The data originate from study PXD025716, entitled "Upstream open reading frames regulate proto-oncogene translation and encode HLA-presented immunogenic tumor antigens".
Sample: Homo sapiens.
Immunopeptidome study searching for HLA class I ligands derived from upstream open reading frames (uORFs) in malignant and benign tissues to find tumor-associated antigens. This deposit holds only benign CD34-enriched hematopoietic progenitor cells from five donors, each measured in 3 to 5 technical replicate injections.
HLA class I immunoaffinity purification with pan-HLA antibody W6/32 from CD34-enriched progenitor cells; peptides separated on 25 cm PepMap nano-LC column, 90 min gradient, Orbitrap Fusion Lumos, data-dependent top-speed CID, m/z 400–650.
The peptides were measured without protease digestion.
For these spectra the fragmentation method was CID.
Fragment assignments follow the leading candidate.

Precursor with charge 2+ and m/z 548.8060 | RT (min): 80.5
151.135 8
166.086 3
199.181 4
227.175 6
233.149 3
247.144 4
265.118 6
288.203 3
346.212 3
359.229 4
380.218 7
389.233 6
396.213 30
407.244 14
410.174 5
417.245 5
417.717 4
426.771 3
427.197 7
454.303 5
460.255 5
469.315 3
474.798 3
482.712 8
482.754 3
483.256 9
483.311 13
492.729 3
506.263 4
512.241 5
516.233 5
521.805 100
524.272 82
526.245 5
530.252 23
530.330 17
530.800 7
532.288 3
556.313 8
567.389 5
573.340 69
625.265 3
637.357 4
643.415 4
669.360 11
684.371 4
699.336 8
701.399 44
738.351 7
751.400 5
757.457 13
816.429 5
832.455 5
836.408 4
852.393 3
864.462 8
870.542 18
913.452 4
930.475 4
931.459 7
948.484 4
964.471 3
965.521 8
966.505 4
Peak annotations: 233.149 = y2 +TL | 396.213 = y3 +Y | 524.272 = y4 +Q | 637.357 = y5 +I | 751.400 = y6 +N | 247.144 = b2 +VF | 346.212 = b3 +V | 460.255 = b4 +N | 573.340 = b5 +I | 701.399 = b6 +Q | 864.462 = b7 +Y | 506.263 = y4-H2O | 832.455 = y7-H2O | 556.313 = b5-NH3 | 684.371 = b6-NH3 | 948.484 = b8-NH3 | 265.118 = YT internal
Leading candidate: VFVNIQYTL [99%]
Modifications: none; Calculated monoisotopic mass: 1095.5964 Da; Mass error: +0.9 ppm; Cleavages seen: 6 of 8; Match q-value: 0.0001; Protein: Vacuolar protein sorting-associated protein 26C (VPS26C, O14972); Residues: 112-120; Residues whose order the peaks leave open: V1-F2, T8-L9